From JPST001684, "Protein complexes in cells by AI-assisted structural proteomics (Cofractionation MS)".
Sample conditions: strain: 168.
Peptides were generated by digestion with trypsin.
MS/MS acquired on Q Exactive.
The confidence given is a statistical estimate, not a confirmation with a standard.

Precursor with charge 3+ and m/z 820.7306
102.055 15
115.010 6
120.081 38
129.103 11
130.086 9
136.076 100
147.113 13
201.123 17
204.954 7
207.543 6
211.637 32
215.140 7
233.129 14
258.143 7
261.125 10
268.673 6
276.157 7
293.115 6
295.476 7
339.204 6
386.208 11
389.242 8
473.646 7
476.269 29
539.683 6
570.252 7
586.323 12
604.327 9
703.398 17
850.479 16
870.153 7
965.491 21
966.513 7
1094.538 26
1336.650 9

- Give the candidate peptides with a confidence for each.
  LDGQSLSPYYELEDFVQSLEK [firm]

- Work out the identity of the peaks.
  - imm E, 102.055
- imm F, 120.081
- y1-H2O, 129.103
- y1-NH3, 130.086
- imm Y, 136.076
- y1, 147.113
- a2, 201.123
- int. PY-CO, 233.129
- a3, 258.143
- int. PY, 261.125
- y2, 276.157
- int. YE, 293.115
- y3, 389.242
- y4, 476.269
- y5-H2O, 586.323
- y5, 604.327
- y6, 703.398
- y7, 850.479
- y8, 965.491
- y9, 1094.538
- y11, 1336.650

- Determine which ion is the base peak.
  m/z 136.076 corresponds to imm Y, i.e. the immonium ion of tyrosine.